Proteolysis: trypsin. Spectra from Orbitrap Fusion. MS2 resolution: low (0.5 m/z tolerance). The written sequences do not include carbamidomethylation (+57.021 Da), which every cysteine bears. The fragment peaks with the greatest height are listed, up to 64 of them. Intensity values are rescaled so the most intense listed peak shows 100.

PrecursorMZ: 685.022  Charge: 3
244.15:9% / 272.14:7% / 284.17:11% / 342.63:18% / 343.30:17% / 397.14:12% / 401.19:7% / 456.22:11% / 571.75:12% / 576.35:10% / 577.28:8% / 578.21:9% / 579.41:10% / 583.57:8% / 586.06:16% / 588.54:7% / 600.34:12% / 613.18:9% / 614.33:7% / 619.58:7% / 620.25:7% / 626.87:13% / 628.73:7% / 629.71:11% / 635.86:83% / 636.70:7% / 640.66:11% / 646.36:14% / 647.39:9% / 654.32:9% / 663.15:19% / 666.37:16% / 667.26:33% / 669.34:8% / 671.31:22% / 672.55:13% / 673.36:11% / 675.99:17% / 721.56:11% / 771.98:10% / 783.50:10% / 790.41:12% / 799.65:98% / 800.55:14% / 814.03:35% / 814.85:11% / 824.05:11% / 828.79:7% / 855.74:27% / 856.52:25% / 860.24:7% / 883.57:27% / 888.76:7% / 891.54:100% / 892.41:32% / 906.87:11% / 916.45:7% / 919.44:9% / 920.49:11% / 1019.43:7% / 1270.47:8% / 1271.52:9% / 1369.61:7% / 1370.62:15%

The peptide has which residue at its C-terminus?
Arginine, R.

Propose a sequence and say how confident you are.
#1 DGVAIGVGDHDYAVPWIIR | 99%

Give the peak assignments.
a(3) at 244.15, b(3) at 272.14, y(5)++ at 342.63, b(4) at 343.30, y(3) at 401.19, b(5) at 456.22, b(12)++ at 600.34, y(5)-H2O at 666.37, b(8) at 669.34, y(12)++ at 721.56, y(6) at 783.50, y(14)-H2O++ at 790.41, y(14)++ at 799.65, b(17)++ at 883.57, y(16)++ at 891.54, b(13) at 1270.47, b(14) at 1369.61

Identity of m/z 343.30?
At m/z 343.30: b(4), corresponding to the first 4 residues (DGVA), charge 1+.